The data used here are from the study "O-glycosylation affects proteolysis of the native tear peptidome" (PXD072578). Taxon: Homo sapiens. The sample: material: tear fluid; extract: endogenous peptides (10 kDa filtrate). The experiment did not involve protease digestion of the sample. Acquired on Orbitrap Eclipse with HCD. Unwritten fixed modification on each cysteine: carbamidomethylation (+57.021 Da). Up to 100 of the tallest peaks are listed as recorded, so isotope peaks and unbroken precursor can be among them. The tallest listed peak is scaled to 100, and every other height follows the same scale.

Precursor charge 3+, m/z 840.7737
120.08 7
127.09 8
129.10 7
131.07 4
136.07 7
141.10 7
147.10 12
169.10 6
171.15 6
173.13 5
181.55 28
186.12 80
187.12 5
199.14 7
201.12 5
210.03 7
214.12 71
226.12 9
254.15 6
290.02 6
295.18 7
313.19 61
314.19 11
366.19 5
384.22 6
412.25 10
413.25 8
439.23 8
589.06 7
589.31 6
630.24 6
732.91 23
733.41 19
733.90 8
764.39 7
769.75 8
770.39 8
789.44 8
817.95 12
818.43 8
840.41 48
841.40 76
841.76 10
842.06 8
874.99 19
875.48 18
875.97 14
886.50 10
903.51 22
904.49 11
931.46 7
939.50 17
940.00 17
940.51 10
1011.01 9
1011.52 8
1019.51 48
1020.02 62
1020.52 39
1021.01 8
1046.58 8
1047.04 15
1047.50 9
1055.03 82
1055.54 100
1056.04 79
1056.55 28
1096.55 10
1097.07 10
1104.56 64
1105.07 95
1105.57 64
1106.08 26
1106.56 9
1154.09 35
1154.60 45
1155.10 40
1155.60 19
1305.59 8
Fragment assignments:
* 120.08 = imm F
* 171.15 = int(VV-CO)
* 173.13 = int(SI-CO)
* 186.12 = a2
* 187.12 = a2 isotope
* 199.14 = int(VV)
* 201.12 = int(SI)
* 214.12 = b2
* 295.18 = b3-H2O
* 313.19 = b3
* 314.19 = b3 isotope
* 412.25 = b4
* 732.91 = y12++
* 733.41 = y12++ isotope
* 733.90 = y12++ 2nd isotope
* 789.44 = y13++
* 817.95 = y14++
* 874.99 = y15++
* 886.50 = y7-NH3
* 903.51 = y7
* 939.50 = y16++
* 940.00 = y16++ isotope
* 1011.01 = y17-NH3++
* 1011.52 = y17-NH3++ isotope
* 1019.51 = y17++
* 1020.02 = y17++ isotope
* 1020.52 = y17++ 2nd isotope
* 1021.01 = y17++ 3rd isotope
* 1047.04 = b19++
* 1055.03 = y18++
* 1055.54 = y18++ isotope
* 1056.04 = y18++ 2nd isotope
* 1104.56 = y19++
* 1105.07 = y19++ isotope
* 1105.57 = y19++ 2nd isotope
* 1106.08 = y19++ 3rd isotope
* 1154.09 = y20++
Sequences that fit:
#1 NVVVACENGLPVHLDQSIFRRP (confidence 99%)
Modified residues: only the fixed ones | Molecular formula: C110H178N34O32S | Error: -2.9 ppm | Matched intensity: 67% | Observed mass: 2519.299 Da